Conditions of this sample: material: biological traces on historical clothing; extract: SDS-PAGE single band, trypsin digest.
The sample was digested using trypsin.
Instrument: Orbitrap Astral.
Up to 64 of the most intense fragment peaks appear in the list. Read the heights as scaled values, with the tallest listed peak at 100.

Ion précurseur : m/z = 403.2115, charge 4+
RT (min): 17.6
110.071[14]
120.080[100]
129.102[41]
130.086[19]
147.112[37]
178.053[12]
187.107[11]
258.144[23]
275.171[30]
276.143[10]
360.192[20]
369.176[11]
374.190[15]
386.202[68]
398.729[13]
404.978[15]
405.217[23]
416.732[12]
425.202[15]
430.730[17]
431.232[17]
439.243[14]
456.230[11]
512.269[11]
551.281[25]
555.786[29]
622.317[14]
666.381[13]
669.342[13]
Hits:
  KM[Oxidation]KDVELQAFEQK, probability 99%
Modified residues: oxidation on M2
Chemical formula: C70H116N18O23S
Precursor mass error: -0.8 ppm
Bonds covered: 6 of 12
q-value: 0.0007
Precursor neutral mass: 1608.817 Da
Peaks accounted for: immonium F 120.080, y1-H2O 129.102, y1-NH3 130.086, y1 147.112, y2-NH3 258.144, y2 275.171, b6^2+ 374.190, y3-H2O 386.202, b7^2+ 430.730, b7^2+ isotope 431.232, y4 551.281, y5 622.317